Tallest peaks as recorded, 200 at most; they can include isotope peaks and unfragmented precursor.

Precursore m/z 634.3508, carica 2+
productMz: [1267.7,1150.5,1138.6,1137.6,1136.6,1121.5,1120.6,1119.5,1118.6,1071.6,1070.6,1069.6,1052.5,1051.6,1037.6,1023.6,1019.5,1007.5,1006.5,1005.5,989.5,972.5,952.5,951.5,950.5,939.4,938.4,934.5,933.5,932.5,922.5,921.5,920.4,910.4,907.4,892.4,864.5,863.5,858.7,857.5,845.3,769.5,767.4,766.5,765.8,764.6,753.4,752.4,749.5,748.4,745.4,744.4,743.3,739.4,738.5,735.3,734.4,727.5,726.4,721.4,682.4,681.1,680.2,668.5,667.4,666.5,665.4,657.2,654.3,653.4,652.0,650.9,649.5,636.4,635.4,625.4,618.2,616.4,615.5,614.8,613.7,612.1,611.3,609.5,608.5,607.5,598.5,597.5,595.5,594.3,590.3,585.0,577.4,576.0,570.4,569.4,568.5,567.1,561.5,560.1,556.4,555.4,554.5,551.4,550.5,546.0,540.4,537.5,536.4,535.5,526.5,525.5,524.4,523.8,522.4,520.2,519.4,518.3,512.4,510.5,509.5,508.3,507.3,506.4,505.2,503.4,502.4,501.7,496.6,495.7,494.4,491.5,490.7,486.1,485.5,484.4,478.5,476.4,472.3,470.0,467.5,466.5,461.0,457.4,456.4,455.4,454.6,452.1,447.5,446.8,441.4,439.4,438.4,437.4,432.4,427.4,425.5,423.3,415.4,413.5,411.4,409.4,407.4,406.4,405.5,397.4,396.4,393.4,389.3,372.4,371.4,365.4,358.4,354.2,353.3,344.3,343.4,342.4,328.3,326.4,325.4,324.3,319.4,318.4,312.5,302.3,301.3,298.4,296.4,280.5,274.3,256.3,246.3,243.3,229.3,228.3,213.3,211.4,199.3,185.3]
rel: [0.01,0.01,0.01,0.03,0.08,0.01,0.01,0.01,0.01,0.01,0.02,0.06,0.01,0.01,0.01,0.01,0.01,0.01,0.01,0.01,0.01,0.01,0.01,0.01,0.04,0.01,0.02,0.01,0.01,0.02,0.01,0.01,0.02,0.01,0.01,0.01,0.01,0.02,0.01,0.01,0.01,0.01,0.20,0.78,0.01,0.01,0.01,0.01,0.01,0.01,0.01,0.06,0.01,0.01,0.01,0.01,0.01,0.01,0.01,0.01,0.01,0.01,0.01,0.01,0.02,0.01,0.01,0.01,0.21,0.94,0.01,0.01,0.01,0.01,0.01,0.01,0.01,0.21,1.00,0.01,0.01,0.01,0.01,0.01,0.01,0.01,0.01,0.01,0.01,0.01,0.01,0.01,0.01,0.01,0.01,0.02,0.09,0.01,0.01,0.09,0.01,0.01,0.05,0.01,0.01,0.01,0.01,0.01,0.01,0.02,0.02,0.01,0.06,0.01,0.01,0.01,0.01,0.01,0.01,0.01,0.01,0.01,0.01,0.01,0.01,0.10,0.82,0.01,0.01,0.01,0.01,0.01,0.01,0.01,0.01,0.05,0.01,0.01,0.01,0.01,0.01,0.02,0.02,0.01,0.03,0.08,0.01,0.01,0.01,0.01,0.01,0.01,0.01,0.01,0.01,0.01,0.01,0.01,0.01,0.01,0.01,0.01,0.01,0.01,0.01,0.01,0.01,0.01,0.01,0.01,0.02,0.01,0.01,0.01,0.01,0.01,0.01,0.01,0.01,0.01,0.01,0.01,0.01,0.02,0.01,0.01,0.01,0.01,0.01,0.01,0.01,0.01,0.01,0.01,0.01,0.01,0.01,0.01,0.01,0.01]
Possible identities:
  VVPDLELPSWL | 0.99
Mods: none | Elemental formula: C61H94N12O17 | Theoretical neutral mass: 1266.6860 Da | Error: +0.8 ppm | Bond coverage: 6 of 10 | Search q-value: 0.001 | Taxon: Homo sapiens | Measured neutral mass: 1266.687 Da
Peak annotations: 318.4 y2, 484.4 y4-H2O, 485.5 y4-H2O 13C, 502.4 y4, 503.4 y4 13C, 524.4 b5, 525.5 b5 13C, 615.5 y5, 616.4 y5 13C, 653.4 b6, 654.3 b6 13C, 744.4 y6, 745.4 y6 13C, 766.5 b7, 767.4 b7 13C, 932.5 b9-H2O, 933.5 b9-H2O 13C, 950.5 b9, 951.5 b9 13C, 1069.6 y9, 1070.6 y9 13C, 1136.6 b10, 1137.6 b10 13C

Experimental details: Organism of origin: Homo sapiens. Sample conditions: method: Orbitrap Fusion Lumos, chymotrypsin digest, CID. The proteins had been digested by chymotrypsin. Peptide fragmentation: CID. Expect fragment mass errors of up to 0.5 m/z.